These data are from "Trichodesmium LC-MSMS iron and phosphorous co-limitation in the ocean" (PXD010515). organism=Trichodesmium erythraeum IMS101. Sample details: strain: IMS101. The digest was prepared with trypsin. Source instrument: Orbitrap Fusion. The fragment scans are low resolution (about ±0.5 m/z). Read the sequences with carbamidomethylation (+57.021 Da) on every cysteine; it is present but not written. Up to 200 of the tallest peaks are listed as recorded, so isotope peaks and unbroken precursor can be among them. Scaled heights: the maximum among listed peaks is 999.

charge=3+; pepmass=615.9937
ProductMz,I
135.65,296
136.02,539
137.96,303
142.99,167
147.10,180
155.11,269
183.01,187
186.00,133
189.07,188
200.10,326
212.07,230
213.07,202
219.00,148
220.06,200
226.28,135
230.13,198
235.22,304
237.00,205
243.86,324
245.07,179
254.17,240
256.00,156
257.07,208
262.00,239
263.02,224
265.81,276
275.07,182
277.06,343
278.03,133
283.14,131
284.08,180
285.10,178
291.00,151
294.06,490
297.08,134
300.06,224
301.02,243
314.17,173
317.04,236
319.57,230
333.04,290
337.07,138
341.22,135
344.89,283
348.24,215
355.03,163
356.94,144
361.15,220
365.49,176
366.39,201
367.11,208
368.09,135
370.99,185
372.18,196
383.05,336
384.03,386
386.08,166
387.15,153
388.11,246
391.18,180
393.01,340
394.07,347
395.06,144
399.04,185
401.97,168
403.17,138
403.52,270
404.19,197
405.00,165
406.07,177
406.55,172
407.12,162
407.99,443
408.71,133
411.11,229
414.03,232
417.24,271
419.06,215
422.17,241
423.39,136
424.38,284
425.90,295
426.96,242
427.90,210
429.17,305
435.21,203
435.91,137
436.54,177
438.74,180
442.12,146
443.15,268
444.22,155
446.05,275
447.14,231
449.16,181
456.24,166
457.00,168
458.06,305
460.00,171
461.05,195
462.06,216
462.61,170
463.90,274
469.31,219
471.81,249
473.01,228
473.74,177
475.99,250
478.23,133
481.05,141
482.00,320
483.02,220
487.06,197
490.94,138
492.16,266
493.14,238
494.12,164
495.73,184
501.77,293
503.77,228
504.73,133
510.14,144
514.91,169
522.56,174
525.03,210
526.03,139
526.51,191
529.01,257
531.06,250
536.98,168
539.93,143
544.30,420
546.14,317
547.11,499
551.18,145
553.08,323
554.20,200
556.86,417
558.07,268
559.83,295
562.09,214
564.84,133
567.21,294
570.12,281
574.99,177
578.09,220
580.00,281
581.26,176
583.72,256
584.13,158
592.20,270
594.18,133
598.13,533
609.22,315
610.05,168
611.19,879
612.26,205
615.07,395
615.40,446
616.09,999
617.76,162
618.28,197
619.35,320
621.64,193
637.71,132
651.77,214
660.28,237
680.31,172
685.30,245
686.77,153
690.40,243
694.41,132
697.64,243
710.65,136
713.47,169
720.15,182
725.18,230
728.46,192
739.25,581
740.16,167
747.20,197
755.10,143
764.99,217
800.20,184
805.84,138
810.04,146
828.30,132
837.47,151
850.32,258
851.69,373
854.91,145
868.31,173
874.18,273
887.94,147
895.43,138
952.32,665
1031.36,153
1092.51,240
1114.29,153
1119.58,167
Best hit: ASAYLLLYNLIESTM[Oxidation]K
Posterior probability: 0.90
Competing matches: none found
Calculated monoisotopic mass: 1844.9594 Da | Error: -0.1 ppm | Intensity explained: 8% | Backbone bonds with an ion: 10 of 15 | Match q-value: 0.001 | Taxon: Trichodesmium erythraeum | Neutral mass: 1844.959 Da | Order not fixed by the main ion series: S2-A3, L7-Y8, S13-T14
Fragment annotation:
- y5, 611.19
- Y immonium, 136.02
- y2, 294.06
- b4, 393.01
- y4, 482.00
- b6, 619.35
- y5 iso1, 612.26
- b3, 230.13
- y1, 147.10
- y7, 837.47
- y15++, 887.94
- b8, 895.43